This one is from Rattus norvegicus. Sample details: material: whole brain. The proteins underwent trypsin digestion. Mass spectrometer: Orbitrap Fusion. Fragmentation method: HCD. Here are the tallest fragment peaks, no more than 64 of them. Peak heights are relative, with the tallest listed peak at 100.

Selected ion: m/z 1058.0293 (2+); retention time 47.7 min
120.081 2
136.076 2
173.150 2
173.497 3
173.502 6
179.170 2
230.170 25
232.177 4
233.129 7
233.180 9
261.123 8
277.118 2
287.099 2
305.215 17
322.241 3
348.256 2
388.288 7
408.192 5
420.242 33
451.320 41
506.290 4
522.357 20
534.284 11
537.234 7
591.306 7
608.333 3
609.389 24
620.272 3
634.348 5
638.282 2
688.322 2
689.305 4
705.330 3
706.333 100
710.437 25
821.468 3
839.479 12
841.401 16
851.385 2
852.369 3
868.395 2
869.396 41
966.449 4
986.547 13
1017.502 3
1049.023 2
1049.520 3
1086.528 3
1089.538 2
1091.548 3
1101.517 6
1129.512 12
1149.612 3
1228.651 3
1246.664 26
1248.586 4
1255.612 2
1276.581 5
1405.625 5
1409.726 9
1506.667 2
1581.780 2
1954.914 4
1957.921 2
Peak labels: 451.320: y1; 522.357: y2; 609.389: y3; 710.437: y4; 839.479: y5; 986.547: y6; 1149.612: y7; 1246.664: y8; 1409.726: y9; 1581.780: y11; 420.242: b1; 534.284: b2; 591.306: b3; 706.333: b4; 869.396: b5; 966.449: b6; 1129.512: b7; 1276.581: b8; 1405.625: b9; 1506.667: b10; 821.468: y5-H2O; 1228.651: y8-H2O; 688.322: b4-H2O; 689.305: b4-NH3; 851.385: b5-H2O; 852.369: b5-NH3; 506.290: a2; 841.401: a5; 1101.517: a7; 1248.586: a8; 1049.023: parent-H2O++; 1049.520: parent-NH3++; 233.129: internal YP-CO; 261.123: internal YP; 277.118: internal FE; 287.099: internal NGD; 408.192: internal PYF; 537.234: internal PYFE; 638.282: internal PYFET; 120.081: F immonium; 136.076: Y immonium; 305.215: cleaved tag
Hits:
1) [TMTpro]-DNGDYPYFETSAK[TMTpro] - confident, 99%
Precursor error: -0.6 ppm; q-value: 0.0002; Protein: Ras-related protein Rab-9A (Rab9a, Q99P75); Location: 144-156; Protein's organism: Rattus norvegicus; Order not fixed by the main ion series: none